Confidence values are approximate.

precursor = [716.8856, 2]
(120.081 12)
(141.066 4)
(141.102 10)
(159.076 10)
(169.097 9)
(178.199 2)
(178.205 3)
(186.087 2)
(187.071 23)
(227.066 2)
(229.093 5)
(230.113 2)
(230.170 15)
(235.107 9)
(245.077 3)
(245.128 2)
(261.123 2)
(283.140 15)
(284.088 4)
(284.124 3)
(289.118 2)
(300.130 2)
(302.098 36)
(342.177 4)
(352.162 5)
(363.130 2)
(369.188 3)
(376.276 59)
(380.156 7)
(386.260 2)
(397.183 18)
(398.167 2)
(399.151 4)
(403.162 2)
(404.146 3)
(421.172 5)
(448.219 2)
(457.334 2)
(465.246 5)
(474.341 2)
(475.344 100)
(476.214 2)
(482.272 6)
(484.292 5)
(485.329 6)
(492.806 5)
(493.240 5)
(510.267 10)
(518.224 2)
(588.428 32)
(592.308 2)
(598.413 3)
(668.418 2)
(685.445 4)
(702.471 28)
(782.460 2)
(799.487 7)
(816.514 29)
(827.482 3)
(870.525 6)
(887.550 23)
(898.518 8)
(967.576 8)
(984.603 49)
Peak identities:
m/z 120.081: immonium F
m/z 141.102: int PA-CO
m/z 159.076: a2
m/z 169.097: int PA
m/z 186.087: int AN
m/z 187.071: b2
m/z 227.066: int ED-H2O
m/z 229.093: int NN
m/z 230.170: cleaved tag
m/z 245.077: int ED
m/z 245.128: int FP
m/z 283.140: int PAN
m/z 284.088: b3-H2O
m/z 300.130: int ANN
m/z 302.098: b3
m/z 342.177: int NNI
m/z 376.276: y1
m/z 397.183: int PANN
m/z 457.334: y2-H2O
m/z 475.344: y2
m/z 484.292: y7-NH3^2
m/z 492.806: y7^2
m/z 510.267: int PANNI
m/z 588.428: y3
m/z 685.445: y4-NH3
m/z 702.471: y4
m/z 799.487: y5-NH3
m/z 816.514: y5
m/z 870.525: y6-NH3
m/z 887.550: y6
m/z 967.576: y7-NH3
m/z 984.603: y7
First choice: GEDFPANNIVK[+229.1629] (confidence 99%)
Precursor mass error: +0.4 ppm
Explained intensity: 82%
From protein: Translocon-associated protein subunit alpha (Ssr1, Q9CY50)
Position in protein: 92-102
Species: Mus musculus
Precursor neutral mass: 1431.757 Da

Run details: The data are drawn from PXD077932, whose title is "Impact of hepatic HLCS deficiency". Sample organism: Mus musculus. The sample: run type: fraction series; material: liver; genotype: Hlcs floxed; time: 24 h fasted; tmt mix: eGFP-injected control and iCre-injected Hlcs liver knockout; fraction: 24. Digestion of the proteins employed trypsin. Instrument = Orbitrap Fusion Lumos; fragmentation = HCD.